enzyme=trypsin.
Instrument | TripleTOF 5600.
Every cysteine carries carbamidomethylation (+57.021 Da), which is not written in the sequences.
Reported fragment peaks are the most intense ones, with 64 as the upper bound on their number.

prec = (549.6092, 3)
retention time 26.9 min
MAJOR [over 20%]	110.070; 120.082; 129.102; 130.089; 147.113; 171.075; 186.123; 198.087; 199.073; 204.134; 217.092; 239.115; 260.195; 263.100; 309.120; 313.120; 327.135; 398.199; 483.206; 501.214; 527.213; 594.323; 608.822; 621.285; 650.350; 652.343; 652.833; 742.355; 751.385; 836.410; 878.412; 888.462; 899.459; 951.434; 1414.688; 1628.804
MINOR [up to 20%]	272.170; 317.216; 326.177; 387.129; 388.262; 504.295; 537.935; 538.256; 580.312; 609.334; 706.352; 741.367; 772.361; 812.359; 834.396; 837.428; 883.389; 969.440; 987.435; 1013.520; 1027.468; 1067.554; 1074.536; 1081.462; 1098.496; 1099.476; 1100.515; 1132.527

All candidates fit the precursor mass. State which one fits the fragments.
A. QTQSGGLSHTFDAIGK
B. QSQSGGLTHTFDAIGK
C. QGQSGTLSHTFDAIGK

Best fit: B

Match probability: 0.99
Peak labels:
147.113,y1+
204.134,y2+
317.216,y3+
388.262,y4+
650.350,y6+
751.385,y7+
888.462,y8+
580.312,y11++
608.822,y12++
652.343,y13++
129.102,y1-H2O+
130.089,y1-NH3+
186.123,y2-H2O+
1414.688,y14-NH3+
198.087,b2-H2O+
199.073,b2-NH3+
327.135,b3-NH3+
527.213,b6-H2O+
741.367,b8-H2O+
878.412,b9-H2O+
621.285,b12-H2O++
742.355,b15-NH3++
239.115,TH internal
501.214,HTFD internal
110.070,imm(H)
120.082,imm(F)